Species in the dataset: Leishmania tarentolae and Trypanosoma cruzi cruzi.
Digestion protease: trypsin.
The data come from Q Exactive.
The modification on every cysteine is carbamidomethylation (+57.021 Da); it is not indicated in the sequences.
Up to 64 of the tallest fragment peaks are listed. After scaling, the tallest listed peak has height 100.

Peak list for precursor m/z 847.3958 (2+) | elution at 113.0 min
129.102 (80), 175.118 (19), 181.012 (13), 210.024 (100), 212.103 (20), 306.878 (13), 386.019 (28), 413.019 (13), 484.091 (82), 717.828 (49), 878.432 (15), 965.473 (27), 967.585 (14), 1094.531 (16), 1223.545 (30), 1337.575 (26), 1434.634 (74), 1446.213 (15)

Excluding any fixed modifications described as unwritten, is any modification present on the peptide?
No, none to report.

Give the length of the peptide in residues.
Number of residues: 13.

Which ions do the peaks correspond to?
y1 175.118; y6 878.432; y7 965.473; y9 1223.545; y10 1337.575; y11 1434.634; y11++ 717.828

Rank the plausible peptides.
MKPNEESWTWVMR (0.99)

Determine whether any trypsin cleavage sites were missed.
No missed sites.

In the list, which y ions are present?
y1, y6, y7, y9, y10 and y11.

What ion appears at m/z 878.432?
The peak at m/z 878.432 belongs to y6, i.e. the last 6 residues (WTWVMR), charge 1+.

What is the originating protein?
Uncharacterized protein (ECC02_006179, A0A7J6Y3S5, Trypanosoma cruzi), residues 187 to 199; the same sequence is also encoded elsewhere (other genes: 1).